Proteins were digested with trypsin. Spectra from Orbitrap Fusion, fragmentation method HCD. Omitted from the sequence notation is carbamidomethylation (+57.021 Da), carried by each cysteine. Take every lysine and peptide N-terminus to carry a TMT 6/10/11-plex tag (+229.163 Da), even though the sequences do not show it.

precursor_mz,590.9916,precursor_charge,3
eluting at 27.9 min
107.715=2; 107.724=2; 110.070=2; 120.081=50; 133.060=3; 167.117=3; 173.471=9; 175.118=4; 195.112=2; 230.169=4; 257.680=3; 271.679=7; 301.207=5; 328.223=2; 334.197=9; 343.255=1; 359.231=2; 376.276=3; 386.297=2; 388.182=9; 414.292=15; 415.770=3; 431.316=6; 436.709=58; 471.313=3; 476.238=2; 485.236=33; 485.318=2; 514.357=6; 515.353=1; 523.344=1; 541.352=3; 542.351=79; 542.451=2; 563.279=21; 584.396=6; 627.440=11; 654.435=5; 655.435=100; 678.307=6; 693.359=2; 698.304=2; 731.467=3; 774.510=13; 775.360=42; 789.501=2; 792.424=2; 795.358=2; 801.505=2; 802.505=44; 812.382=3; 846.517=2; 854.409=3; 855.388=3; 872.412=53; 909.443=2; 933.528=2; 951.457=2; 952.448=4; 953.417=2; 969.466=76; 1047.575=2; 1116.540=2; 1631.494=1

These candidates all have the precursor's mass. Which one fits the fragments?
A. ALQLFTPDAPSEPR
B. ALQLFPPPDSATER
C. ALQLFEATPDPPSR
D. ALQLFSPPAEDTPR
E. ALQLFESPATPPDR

Option B. Tally of matched b and y ions: 9 for A, 15 for B, 9 for C, 9 for D and 9 for E.

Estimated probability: 99%
Fragment ions: {"120.081": "immonium F", "167.117": "internal-PP-CO", "175.118": "y1", "195.112": "internal-PP", "230.169": "tag ion", "301.207": "b1", "386.297": "a2", "388.182": "y7++", "414.292": "b2", "436.709": "y8++", "485.236": "y9++", "514.357": "a3", "542.351": "b3", "563.279": "y5", "627.440": "a4", "655.435": "b4", "678.307": "y6", "774.510": "a5", "775.360": "y7", "802.505": "b5", "854.409": "y8-H2O", "855.388": "y8-NH3", "872.412": "y8", "951.457": "y9-H2O", "969.466": "y9", "1116.540": "y10"}